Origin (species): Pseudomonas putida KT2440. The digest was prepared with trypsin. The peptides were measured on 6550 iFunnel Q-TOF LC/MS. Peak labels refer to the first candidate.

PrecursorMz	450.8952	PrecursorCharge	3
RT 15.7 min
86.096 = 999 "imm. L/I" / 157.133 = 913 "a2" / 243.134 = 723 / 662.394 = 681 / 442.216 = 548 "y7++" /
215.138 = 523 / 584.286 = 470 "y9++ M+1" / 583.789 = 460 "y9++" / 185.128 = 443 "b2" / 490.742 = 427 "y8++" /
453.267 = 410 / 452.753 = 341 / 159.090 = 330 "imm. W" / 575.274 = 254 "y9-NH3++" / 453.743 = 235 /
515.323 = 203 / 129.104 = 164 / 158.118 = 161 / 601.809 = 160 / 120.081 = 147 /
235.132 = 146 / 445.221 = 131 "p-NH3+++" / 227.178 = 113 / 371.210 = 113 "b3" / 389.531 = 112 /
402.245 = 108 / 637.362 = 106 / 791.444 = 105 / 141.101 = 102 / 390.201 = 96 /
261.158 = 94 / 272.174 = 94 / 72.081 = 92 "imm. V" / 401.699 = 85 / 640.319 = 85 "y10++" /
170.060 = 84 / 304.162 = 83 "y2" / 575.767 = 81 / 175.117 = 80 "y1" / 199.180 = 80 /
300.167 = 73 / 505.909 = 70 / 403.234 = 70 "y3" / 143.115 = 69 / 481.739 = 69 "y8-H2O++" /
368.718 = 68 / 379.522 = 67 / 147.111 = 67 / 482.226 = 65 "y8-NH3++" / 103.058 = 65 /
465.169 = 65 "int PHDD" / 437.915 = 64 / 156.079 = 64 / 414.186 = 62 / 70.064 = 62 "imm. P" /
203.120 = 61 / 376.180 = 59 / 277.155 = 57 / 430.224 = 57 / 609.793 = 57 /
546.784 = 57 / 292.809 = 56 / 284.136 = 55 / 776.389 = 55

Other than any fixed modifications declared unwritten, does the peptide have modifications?
No.

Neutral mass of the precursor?
M = (m/z − 1.00728) × 3 = 1349.664 Da.

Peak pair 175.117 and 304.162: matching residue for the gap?
The gap equals 129.045 and corresponds to glutamate (E), which has a residue mass of 129.043.

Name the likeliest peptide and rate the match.
1) ALWPHDDLVER 0.99

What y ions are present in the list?
y1, y2, y3, y7, y8, y9 and y10.

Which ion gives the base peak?
The peak at m/z 86.096 is the ion imm. L/I, which here means the immonium ion of leucine or isoleucine.